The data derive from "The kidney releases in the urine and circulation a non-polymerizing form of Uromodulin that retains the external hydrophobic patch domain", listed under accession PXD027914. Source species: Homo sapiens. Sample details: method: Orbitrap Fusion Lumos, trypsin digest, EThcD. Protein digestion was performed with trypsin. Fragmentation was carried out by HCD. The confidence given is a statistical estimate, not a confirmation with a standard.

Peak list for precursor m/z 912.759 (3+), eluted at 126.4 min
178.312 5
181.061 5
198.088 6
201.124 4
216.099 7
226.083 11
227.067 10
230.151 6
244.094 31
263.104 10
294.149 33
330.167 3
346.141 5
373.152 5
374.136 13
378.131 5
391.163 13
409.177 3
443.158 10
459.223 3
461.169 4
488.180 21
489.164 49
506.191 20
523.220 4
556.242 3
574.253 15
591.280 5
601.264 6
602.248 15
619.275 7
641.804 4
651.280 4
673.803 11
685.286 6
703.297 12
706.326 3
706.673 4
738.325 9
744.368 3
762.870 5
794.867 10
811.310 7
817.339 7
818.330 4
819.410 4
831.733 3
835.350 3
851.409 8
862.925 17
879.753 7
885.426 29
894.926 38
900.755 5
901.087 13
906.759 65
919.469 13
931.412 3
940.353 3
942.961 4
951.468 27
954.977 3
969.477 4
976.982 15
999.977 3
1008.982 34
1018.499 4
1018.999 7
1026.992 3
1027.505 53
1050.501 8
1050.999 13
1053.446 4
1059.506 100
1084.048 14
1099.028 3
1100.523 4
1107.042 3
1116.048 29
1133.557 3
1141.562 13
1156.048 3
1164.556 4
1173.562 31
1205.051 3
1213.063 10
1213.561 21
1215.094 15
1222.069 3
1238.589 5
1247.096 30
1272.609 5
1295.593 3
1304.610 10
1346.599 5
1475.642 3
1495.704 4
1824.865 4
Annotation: {"201.124": "IS internal", "216.099": "a(2)+", "226.083": "b(2)-H2O+", "227.067": "b(2)-NH3+", "230.151": "y(2)-CH4SO+", "244.094": "b(2)+", "263.104": "DF internal", "294.149": "y(2)+", "330.167": "N[Deamidated]IT internal", "373.152": "b(3)-H2O+", "374.136": "b(3)-NH3+", "378.131": "DFN[Deamidated] internal", "391.163": "b(3)+", "409.177": "y(3)+", "459.223": "y(4)-CH4SO+", "488.180": "b(4)-H2O+", "489.164": "b(4)-NH3+", "506.191": "b(4)+", "523.220": "y(4)+", "591.280": "a(5)+", "601.264": "b(5)-H2O+", "602.248": "b(5)-NH3+", "619.275": "b(5)+", "641.804": "y(11)-CH4SO++", "651.280": "y(6)+", "673.803": "y(11)++", "703.297": "b(6)-NH3+", "706.326": "y(12)-CH4SO++", "738.325": "y(12)++", "762.870": "y(13)-CH4SO++", "794.867": "y(13)++", "811.310": "y(7)+", "817.339": "b(7)-H2O+", "818.330": "b(7)-NH3+", "819.410": "y(14)-CH4SO++", "831.733": "y(21)+++", "835.350": "b(7)+", "851.409": "y(14)++", "862.925": "y(15)-CH4SO++", "894.926": "y(15)++", "906.759": "precursor-H2O+++", "919.469": "y(16)-CH4SO++", "931.412": "b(8)-NH3+", "940.353": "y(8)+", "942.961": "y(16)-NH3++", "951.468": "y(16)++", "954.977": "b(16)-NH3++", "976.982": "y(17)-CH4SO++", "999.977": "y(17)-H2O++", "1008.982": "y(17)++", "1027.505": "y(18)-CH4SO++", "1050.501": "y(18)-H2O++", "1050.999": "y(18)-NH3++", "1053.446": "y(9)+", "1059.506": "y(18)++", "1084.048": "y(19)-CH4SO++", "1099.028": "b(19)-NH3++", "1107.042": "y(19)-H2O++", "1116.048": "y(19)++", "1141.562": "y(20)-CH4SO++", "1156.048": "b(20)-NH3++", "1164.556": "b(20)++", "1173.562": "y(20)++", "1213.063": "b(21)-H2O++", "1213.561": "b(21)-NH3++", "1215.094": "y(21)-CH4SO++", "1222.069": "b(21)++", "1238.589": "y(21)-NH3++", "1247.096": "y(21)++", "1272.609": "y(22)-CH4SO++", "1295.593": "b(22)++", "1304.610": "y(22)++", "1346.599": "y(11)+", "1475.642": "y(12)+"}
Leading candidate: QDFN[Deamidated]ITDISLLEHRLEC[Carbamidomethyl]GANDM[Oxidation]K
How sure: 99%
Alternative assignments: none close
Mods: deamidation on N4, carbamidomethylation on C17 and oxidation on M22
Share of listed intensity explained: 87%
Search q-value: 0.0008